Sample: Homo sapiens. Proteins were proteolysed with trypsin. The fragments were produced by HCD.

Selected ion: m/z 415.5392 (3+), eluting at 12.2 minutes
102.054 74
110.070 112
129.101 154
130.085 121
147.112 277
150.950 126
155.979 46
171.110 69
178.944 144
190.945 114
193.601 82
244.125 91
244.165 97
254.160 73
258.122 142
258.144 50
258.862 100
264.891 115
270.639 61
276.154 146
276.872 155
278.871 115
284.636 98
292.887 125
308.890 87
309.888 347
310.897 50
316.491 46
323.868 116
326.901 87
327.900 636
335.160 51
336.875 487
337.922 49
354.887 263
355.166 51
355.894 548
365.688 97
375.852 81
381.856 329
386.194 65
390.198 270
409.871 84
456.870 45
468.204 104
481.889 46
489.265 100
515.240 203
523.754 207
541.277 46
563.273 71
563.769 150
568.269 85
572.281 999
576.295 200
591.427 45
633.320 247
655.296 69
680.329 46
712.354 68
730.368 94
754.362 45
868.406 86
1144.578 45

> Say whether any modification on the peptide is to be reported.
Yes - carbamidomethylation on C4.

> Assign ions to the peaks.
147.112 y1 +K; 276.154 y2 +E; 390.198 y3 +N; 489.265 y4 +V; 576.295 y5 +S; 633.320 y6 +G; 730.368 y7 +P; 365.688 y7²⁺; 523.754 y9²⁺ +RC[Carbamidomethyl]; 572.281 y10²⁺ +P; 381.856 y10³⁺; 515.240 b4; 258.122 b4²⁺; 335.160 b6²⁺ +PG; 129.101 y1-H2O; 130.085 y1-NH3; 258.144 y2-H2O; 712.354 y7-H2O; 563.273 y10-H2O²⁺; 563.769 y10-NH3²⁺; 171.110 a2; 655.296 internal PRC[Carbamidomethyl]PGS; 102.054 immonium E

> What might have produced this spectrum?
TPRC[Carbamidomethyl]PGSVNEK
Probability correct: 99%